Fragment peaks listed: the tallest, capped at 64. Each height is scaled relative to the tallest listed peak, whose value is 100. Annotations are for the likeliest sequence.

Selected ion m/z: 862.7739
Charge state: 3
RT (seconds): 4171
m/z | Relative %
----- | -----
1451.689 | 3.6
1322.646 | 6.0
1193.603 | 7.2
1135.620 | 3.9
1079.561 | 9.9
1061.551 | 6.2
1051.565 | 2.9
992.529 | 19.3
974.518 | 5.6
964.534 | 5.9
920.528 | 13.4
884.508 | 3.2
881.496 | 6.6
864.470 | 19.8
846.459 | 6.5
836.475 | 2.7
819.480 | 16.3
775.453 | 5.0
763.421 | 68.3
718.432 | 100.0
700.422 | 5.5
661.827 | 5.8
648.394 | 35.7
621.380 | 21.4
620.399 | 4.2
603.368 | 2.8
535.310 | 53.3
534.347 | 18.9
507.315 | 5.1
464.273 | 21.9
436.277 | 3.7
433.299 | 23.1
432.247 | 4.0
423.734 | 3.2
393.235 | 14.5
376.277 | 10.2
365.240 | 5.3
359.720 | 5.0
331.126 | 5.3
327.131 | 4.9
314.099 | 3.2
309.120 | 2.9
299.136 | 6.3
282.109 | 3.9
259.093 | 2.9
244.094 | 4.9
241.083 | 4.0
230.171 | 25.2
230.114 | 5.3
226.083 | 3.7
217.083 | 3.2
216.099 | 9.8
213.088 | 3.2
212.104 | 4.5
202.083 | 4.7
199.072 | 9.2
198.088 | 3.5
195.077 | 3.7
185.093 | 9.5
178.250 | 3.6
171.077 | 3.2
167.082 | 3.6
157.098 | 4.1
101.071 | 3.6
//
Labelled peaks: 376.277 is y1 +K[+229.1629] | 433.299 is y2 +G | 534.347 is y3 +T | 621.380 is y4 +S | 718.432 is y5 +P | 359.720 is y5^2 | 819.480 is y6 +T | 920.528 is y7 +T | 1135.620 is y9 +SQ | 393.235 is b1 +[+229.1629]-Y | 464.273 is b2 +A | 535.310 is b3 +A | 648.394 is b4 +I | 763.421 is b5 +D | 864.470 is b6 +T | 992.529 is b7 +Q | 1079.561 is b8 +S | 1193.603 is b9 +N | 1322.646 is b10 +E | 1451.689 is b11 +E | 603.368 is y4-H2O | 700.422 is y5-H2O | 846.459 is b6-H2O | 974.518 is b7-H2O | 1061.551 is b8-H2O | 365.240 is a1 | 436.277 is a2 | 507.315 is a3 | 620.399 is a4 | 836.475 is a6 | 964.534 is a7 | 1051.565 is a8 | 157.098 is int. PS-CO | 167.082 is int. PS-H2O | 185.093 is int. PS | 198.088 is int. QS-H2O | 199.072 is int. DT-H2O | 202.083 is int. SN | 212.104 is int. TQ-H2O | 216.099 is int. QS | 217.083 is int. DT | 226.083 is int. NE-H2O | 230.114 is int. TQ | 241.083 is int. EE-H2O | 244.094 is int. NE | 259.093 is int. EE | 331.126 is int. SNE | 101.071 is imm Q | 230.171 is whole tag
Plausible peptides:
#1 [+229.1629]-YAAIDTQSNEESQTTPSTGK[+229.1629] - secure
Formula: C103[13C]8H178N26[15N]2O42 | Mass error: +5.3 ppm | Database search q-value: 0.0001 | From protein: Peptidase T (pepT, B8G1J0) | Location: 11-30 | Species: Desulfitobacterium hafniense | Measured neutral mass: 2585.300 Da | Residues the ladder does not order: S12-Q13

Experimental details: Derived from Desulfitobacterium hafniense DCB-2. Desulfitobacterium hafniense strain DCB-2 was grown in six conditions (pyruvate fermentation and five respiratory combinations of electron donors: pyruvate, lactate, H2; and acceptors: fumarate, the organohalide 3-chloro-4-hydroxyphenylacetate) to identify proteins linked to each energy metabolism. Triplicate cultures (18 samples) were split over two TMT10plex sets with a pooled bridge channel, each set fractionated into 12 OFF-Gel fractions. The sample: strain: DCB-2; material: cells; extract: OFF-Gel peptide fraction; fraction: 01. The digestion used trypsin. Spectra were acquired by HCD fragmentation; the instrument was Orbitrap Fusion Lumos.